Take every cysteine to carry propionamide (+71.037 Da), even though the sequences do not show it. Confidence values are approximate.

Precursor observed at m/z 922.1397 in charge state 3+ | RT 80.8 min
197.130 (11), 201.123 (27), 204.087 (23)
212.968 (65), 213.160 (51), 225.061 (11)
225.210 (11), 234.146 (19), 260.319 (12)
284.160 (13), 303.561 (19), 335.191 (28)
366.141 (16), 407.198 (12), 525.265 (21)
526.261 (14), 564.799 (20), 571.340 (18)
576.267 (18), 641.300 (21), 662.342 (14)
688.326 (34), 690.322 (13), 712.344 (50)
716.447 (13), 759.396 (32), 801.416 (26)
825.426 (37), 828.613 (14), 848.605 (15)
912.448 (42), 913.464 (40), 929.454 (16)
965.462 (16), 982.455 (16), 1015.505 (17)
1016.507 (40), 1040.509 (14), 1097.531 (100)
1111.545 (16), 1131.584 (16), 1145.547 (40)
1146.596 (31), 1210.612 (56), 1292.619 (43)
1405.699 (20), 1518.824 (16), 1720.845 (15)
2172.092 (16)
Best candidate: IVVTSAVNPYSLDIFESQLYW(+3.99)TSK (0.90)
Mods: oxidation to kynurenine on W21; Molecular formula: C128H194N28O40; Calculated monoisotopic mass: 2763.4007 Da; Mass error: -1.2 ppm; Bond coverage: 14 of 23; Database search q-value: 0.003; From protein: Low-density lipoprotein receptor-related protein 2 (LRP2, F1N6H1); Protein positions: 4263-4286; Taxon: Bos taurus; Measured neutral mass: 2763.397 Da; Order taken from the database: I1-V2, V3-A6, V7-Y10, L12-D13, S23-K24
Peak annotations: y2 at 234.146, y3 at 335.191, y4 at 525.265, y5 at 688.326, y6 at 801.416, y7 at 929.454, y8 at 1016.507, y9 at 1145.547, y10 at 1292.619, y11 at 1405.699, y14 at 1720.845, y18^2 at 1097.531, b2 at 213.160, b6 at 571.340, b11 at 1131.584, y7-NH3 at 912.448, y16-NH3^2 at 982.455, VT internal at 201.123, PYSLD internal at 576.267

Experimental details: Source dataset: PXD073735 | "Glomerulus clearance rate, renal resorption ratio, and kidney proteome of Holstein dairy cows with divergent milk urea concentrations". The sample material stems from Bos taurus. Recorded for this sample: strain: German Holstein; material: kidney cortex and medulla; medium: total mixed ration, 15% crude protein. Enzyme: trypsin. Source instrument: Q Exactive HF.